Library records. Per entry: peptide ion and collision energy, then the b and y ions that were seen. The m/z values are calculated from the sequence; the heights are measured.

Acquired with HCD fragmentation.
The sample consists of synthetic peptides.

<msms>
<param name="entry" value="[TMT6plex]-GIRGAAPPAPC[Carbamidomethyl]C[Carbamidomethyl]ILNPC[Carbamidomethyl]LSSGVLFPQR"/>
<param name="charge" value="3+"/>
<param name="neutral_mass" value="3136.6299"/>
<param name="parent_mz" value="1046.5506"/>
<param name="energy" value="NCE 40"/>
<mz_array>175.12 278.69 287.19 303.18 342.72 378.24 400.23 400.28 426.77 475.29 510.81 547.30 556.38 559.34 613.40 639.35 660.38 684.44 719.37 755.47 759.45 775.91 816.47 832.45 852.53 889.47 903.50 949.58 990.54 1020.62 1103.62 1263.65 1277.70 1360.70 1474.75 1587.83 1777.94</mz_array>
<intensity_array>0.540 0.040 0.060 0.050 0.050 0.070 0.550 0.050 0.610 0.370 0.630 0.220 0.080 0.090 0.040 0.360 0.280 0.090 0.600 0.500 0.070 0.190 0.250 0.120 0.060 0.140 0.220 0.080 0.520 0.980 0.320 0.200 0.040 1.000 0.270 0.130 0.040</intensity_array>
<label>"y_1+" "b_3++" "b_1+" "y_2+" "b_5++" "b_6++" "y_3+" "b_2+" "b_7++" "b_8++" "b_9++" "y_4+" "b_3+" "b_10++" "b_4+" "b_11++" "y_5+" "b_5+" "b_12++" "b_6+" "y_6+" "b_13++" "y_7+" "b_14++" "b_7+" "b_15++" "y_8+" "b_8+" "y_9+" "b_9+" "y_10+" "y_11+" "b_11+" "y_12+" "y_13+" "y_14+" "b_15+"</label>
</msms>

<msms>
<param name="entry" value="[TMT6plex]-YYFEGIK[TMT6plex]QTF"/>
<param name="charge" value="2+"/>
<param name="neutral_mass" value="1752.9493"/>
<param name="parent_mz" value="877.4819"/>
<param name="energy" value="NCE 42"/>
<mz_array>166.09 393.23 556.30 680.39 703.37 744.42 752.45 832.41 865.53 889.43 922.56 1002.51 1051.60 1198.67 1361.73</mz_array>
<intensity_array>0.030 1.000 0.760 0.090 0.380 0.070 0.310 0.570 0.080 0.850 0.210 0.240 0.120 0.080 0.060</intensity_array>
<label>"y_1+" "b_1+" "b_2+" "b_7++" "b_3+" "b_8++" "y_4+" "b_4+" "y_5+" "b_5+" "y_6+" "b_6+" "y_7+" "y_8+" "y_9+"</label>
</msms>

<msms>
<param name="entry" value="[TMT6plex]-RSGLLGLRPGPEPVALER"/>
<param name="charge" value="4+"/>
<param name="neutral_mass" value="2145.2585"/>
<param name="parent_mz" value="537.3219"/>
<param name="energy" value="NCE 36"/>
<mz_array>175.12 193.64 237.16 265.67 304.16 322.21 342.71 361.57 378.75 407.26 412.93 417.25 445.28 455.75 463.80 473.30 488.28 520.65 541.85 553.67 577.35 587.35 615.04 618.89 643.41 658.06 667.38 684.40 695.89 731.94 752.44 780.46 808.98 813.45 830.00 837.49 865.52 881.00 910.50 922.06 926.60 967.52 1064.57</mz_array>
<intensity_array>0.580 0.060 0.030 0.050 0.040 0.040 0.190 0.140 0.060 0.110 0.100 0.090 0.060 0.020 0.070 0.010 1.000 0.350 0.050 0.300 0.440 0.180 0.070 0.030 0.020 0.110 0.060 0.700 0.280 0.270 0.160 0.010 0.030 0.050 0.100 0.050 0.250 0.040 0.060 0.040 0.010 0.030 0.100</intensity_array>
<label>"y_1+" "b_1++" "b_2++" "b_3++" "y_2+" "b_4++" "y_6++" "b_8+++" "b_5++" "b_6++" "b_10+++" "y_3+" "b_11+++" "y_8++" "b_7++" "b_2+" "y_4+" "b_13+++" "b_8++" "b_14+++" "b_15+++" "y_5+" "b_16+++" "b_10++" "b_4+" "b_17+++" "y_12++" "y_6+" "y_13++" "b_12++" "y_14++" "b_13++" "y_15++" "y_7+" "b_14++" "y_16++" "b_15++" "y_17++" "y_8+" "b_16++" "b_7+" "y_9+" "y_10+"</label>
</msms>

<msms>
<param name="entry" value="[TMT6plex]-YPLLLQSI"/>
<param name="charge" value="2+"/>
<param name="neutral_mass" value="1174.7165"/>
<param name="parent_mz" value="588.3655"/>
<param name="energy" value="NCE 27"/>
<mz_array>132.10 219.13 347.19 393.23 460.28 603.37 716.45 829.54 957.60 1044.63</mz_array>
<intensity_array>0.070 0.310 0.100 0.070 0.010 0.250 1.000 0.600 0.280 0.020</intensity_array>
<label>"y_1+" "y_2+" "y_3+" "b_1+" "y_4+" "b_3+" "b_4+" "b_5+" "b_6+" "b_7+"</label>
</msms>

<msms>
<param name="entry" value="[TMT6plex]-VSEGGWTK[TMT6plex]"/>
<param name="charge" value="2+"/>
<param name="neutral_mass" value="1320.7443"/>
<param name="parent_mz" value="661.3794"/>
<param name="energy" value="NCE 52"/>
<mz_array>329.24 376.28 416.27 477.32 545.31 602.33 659.36 663.40 777.45 845.44</mz_array>
<intensity_array>1.000 0.520 0.390 0.240 0.240 0.230 0.220 0.020 0.030 0.020</intensity_array>
<label>"b_1+" "y_1+" "b_2+" "y_2+" "b_3+" "b_4+" "b_5+" "y_3+" "y_5+" "b_6+"</label>
</msms>

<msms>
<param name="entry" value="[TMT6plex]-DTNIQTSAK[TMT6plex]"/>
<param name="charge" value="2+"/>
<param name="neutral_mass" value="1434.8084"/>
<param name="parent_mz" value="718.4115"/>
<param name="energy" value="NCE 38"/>
<mz_array>345.20 376.28 446.24 447.31 534.34 560.29 635.39 673.37 763.45 801.43 876.54 989.51 1091.63</mz_array>
<intensity_array>1.000 0.550 0.240 0.420 0.500 0.960 0.750 0.650 0.760 0.570 0.210 0.250 0.270</intensity_array>
<label>"b_1+" "y_1+" "b_2+" "y_2+" "y_3+" "b_3+" "y_4+" "b_4+" "y_5+" "b_5+" "y_6+" "b_7+" "y_8+"</label>
</msms>

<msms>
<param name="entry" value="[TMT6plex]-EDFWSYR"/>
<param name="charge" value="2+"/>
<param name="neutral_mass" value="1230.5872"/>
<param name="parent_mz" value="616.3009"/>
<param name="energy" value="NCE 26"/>
<mz_array>175.12 359.21 425.21 474.24 611.29 621.31 758.36 807.39 873.39 894.42 1057.48</mz_array>
<intensity_array>0.510 0.140 0.050 0.900 0.070 0.170 1.000 0.230 0.210 0.460 0.290</intensity_array>
<label>"y_1+" "b_1+" "y_3+" "b_2+" "y_4+" "b_3+" "y_5+" "b_4+" "y_6+" "b_5+" "b_6+"</label>
</msms>

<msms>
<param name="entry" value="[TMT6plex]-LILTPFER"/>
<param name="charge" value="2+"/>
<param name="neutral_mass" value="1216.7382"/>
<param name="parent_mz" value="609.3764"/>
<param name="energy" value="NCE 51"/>
<mz_array>175.12 304.16 343.25 451.23 456.34 548.28 569.42 649.33 670.47 762.41 875.50</mz_array>
<intensity_array>0.750 0.080 1.000 0.020 0.850 0.180 0.460 0.020 0.150 0.040 0.020</intensity_array>
<label>"y_1+" "y_2+" "b_1+" "y_3+" "b_2+" "y_4+" "b_3+" "y_5+" "b_4+" "y_6+" "y_7+"</label>
</msms>

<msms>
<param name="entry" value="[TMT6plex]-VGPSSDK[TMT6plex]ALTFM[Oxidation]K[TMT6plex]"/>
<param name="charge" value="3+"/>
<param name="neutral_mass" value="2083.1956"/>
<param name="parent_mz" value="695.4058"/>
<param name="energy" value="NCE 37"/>
<mz_array>329.24 376.28 386.26 483.31 523.31 565.33 570.34 600.85 656.91 657.40 670.38 707.92 757.94 771.43 772.40 781.45 849.98 854.97 878.49 884.51 955.55 1200.70</mz_array>
<intensity_array>1.000 0.510 0.380 0.010 0.060 0.250 0.050 0.410 0.280 0.570 0.070 0.240 0.020 0.090 0.540 0.100 0.040 0.040 0.120 0.030 0.050 0.010</intensity_array>
<label>"b_1+" "y_1+" "b_2+" "b_3+" "y_2+" "b_7++" "b_4+" "b_8++" "y_7++" "b_9++" "y_3+" "b_10++" "y_9++" "y_4+" "b_6+" "b_11++" "y_11++" "b_12++" "y_12++" "y_5+" "y_6+" "b_8+"</label>
</msms>

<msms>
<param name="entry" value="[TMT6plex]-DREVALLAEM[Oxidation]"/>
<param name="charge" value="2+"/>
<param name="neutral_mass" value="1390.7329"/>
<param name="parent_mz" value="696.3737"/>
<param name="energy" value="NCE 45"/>
<mz_array>166.05 295.10 345.20 366.13 400.73 457.27 501.30 513.81 549.33 613.85 630.34 729.41 800.45 913.53 1026.61 1097.65</mz_array>
<intensity_array>0.837 0.035 0.744 0.023 1.000 0.768 0.151 0.384 0.105 0.012 0.105 0.151 0.395 0.267 0.058 0.023</intensity_array>
<label>"y_1+" "y_2+" "b_1+" "y_3+" "b_5++" "b_6++" "b_2+" "b_7++" "b_8++" "b_9++" "b_3+" "b_4+" "b_5+" "b_6+" "b_7+" "b_8+"</label>
</msms>

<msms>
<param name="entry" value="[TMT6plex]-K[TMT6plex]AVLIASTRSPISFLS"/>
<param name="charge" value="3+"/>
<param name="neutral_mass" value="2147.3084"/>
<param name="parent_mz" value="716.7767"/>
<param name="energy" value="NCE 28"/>
<mz_array>106.05 219.13 329.74 379.27 435.81 453.23 492.35 527.87 571.39 663.37 699.96 743.48 848.55 892.06 965.60 1007.55 1094.58 1165.62 1278.71 1391.79</mz_array>
<intensity_array>0.037 0.370 0.037 0.593 0.481 0.037 0.556 0.370 0.111 0.074 0.148 0.148 0.333 0.407 1.000 0.074 0.111 0.222 0.111 0.111</intensity_array>
<label>"y_1+" "y_2+" "b_2++" "b_3++" "b_4++" "y_4+" "b_5++" "b_6++" "b_7++" "y_6+" "b_9++" "b_10++" "b_12++" "b_13++" "b_14++" "y_9+" "y_10+" "y_11+" "y_12+" "y_13+"</label>
</msms>